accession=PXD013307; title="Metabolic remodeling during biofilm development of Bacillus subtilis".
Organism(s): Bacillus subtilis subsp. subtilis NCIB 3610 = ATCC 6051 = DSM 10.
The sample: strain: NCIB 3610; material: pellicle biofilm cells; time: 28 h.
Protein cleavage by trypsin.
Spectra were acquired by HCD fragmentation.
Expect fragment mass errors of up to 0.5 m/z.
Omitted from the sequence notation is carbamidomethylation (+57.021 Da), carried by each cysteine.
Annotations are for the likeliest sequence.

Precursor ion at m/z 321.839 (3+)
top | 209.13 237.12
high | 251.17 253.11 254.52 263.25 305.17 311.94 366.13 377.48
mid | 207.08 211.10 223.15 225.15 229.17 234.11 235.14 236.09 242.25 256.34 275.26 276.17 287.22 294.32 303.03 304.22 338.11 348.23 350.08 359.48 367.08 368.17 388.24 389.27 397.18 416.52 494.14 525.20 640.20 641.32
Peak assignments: 303.03 y5 2+; 237.12 b4 2+; 294.32 b5 2+ or y5-H2O 2+
Interpretation: MNILDVMK (0.75)
Observed mass: 962.495 Da